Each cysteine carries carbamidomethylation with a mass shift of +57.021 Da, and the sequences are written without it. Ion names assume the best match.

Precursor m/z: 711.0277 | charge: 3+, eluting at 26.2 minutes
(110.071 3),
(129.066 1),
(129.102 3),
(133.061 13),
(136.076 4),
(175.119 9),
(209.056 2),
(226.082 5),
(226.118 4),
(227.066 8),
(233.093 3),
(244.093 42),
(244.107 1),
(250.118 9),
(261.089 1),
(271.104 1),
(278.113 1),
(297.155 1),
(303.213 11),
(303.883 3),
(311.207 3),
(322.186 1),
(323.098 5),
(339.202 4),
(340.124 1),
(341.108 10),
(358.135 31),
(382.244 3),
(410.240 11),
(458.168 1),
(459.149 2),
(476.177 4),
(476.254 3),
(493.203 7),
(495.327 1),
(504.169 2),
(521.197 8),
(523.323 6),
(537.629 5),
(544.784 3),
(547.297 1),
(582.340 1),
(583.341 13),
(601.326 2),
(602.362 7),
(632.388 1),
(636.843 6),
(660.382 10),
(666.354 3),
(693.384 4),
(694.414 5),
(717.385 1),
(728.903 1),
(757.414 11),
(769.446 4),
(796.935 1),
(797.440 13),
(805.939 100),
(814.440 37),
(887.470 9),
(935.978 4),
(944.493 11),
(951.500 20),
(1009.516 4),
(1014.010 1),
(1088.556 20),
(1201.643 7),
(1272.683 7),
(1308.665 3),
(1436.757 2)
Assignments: 805.939 is y15^2, 244.093 is b2, 814.440 is y7, 358.135 is b3, 951.500 is y8, 1088.556 is y9, 410.240 is internal PGAIA, 303.213 is y2, 757.414 is y14^2, 944.493 is y17^2, 341.108 is b3-NH3, 175.119 is y1, 250.118 is internal NY-CO, 887.470 is y16^2, 521.197 is b4, 227.066 is b2-NH3, 602.362 is y5, 493.203 is a4, 1272.683 is y11, 1201.643 is y10, 523.323 is internal PGAIAI, 636.843 is y11^2, 226.082 is b2-H2O, 226.118 is internal PGA, 935.978 is y17-NH3^2, 693.384 is y12^2, 136.076 is immonium Y, 339.202 is internal PGAI, 476.254 is y8^2, 544.784 is y9^2, 110.071 is immonium H, 601.326 is y10^2, 504.169 is b4-NH3, 728.903 is y13^2, 717.385 is y6, 796.935 is y15-H2O^2, 278.113 is internal NY, 340.124 is b3-H2O, 129.066 is internal GA, 322.186 is internal AIH
Interpretation: DQNYPGAIAIHHPN[+0.9840]VAEKR (high)
Formula: C93H143N29O29 | Monoisotopic mass: 2130.0607 Da | Mass error: +0.3 ppm | Explained intensity: 79% | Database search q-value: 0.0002 | Protein match: Protease 1 (P15636) | Position in protein: 343-361 | Protein's organism: Achromobacter lyticus | Residues the ladder does not order: D1-Q2, V15-E17

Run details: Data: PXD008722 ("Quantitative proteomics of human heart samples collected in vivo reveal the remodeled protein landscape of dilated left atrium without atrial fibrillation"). Material from Homo sapiens was analysed. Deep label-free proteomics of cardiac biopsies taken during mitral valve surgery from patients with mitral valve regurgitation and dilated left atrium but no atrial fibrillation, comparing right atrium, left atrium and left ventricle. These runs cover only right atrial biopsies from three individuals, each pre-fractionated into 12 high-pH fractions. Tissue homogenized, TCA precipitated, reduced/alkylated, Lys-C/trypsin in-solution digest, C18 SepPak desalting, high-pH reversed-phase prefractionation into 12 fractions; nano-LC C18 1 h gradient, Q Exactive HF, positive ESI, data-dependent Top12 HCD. Recorded for this sample: material: right atrium biopsy; clinical group: mitral valve regurgitation; fraction: 7. Protein cleavage by trypsin. MS2 fragmentation method: HCD.